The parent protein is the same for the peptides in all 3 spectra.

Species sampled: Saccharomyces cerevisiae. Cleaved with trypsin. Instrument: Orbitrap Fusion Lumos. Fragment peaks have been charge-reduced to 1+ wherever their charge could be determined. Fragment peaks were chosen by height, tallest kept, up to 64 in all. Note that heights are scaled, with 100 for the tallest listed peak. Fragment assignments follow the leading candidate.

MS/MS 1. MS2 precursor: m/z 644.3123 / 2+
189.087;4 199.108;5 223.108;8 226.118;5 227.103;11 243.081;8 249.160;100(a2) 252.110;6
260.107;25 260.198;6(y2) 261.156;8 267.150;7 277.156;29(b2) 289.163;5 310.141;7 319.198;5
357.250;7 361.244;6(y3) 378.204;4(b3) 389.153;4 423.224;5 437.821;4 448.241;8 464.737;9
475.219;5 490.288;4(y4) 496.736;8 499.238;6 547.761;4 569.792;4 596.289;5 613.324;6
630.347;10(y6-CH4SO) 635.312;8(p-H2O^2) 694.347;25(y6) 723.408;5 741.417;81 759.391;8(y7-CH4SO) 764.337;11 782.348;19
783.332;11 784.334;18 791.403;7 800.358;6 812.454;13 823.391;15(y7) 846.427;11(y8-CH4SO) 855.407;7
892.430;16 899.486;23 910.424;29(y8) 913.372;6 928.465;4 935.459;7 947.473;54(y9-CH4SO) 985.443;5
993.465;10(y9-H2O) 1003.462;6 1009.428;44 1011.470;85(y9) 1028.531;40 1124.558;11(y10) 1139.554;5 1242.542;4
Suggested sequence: YLTSEGM(+15.99)ETLK (0.99)

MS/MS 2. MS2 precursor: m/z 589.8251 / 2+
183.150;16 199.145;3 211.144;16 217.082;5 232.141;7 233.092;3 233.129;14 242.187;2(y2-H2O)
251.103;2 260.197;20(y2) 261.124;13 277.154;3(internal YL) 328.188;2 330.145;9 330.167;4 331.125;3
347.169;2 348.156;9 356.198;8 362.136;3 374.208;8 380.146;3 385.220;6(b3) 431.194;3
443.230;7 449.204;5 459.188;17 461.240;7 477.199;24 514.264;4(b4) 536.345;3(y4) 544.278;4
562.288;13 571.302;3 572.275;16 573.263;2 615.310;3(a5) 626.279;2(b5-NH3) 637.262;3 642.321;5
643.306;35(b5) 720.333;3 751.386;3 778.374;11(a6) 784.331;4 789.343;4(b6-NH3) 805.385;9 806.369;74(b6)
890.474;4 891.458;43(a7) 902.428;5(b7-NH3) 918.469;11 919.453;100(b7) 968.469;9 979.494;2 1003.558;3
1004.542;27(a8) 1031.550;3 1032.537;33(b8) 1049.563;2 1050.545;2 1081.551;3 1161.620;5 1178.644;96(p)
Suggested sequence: RLN(+0.98)EEYLIK (0.95)

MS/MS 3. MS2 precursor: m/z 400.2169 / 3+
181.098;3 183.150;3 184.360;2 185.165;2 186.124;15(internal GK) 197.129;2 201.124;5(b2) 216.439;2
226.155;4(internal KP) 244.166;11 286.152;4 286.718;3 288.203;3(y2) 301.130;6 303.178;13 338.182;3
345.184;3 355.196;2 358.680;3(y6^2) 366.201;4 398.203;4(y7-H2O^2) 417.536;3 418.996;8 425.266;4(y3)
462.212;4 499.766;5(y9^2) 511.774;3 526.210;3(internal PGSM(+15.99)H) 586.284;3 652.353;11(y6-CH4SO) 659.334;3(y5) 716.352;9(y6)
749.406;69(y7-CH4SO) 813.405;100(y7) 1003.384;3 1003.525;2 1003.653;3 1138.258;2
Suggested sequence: SLGKPGSM(+15.99)HLR (0.99)

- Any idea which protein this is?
  Acetyl-CoA carboxylase (ACC1, Q00955).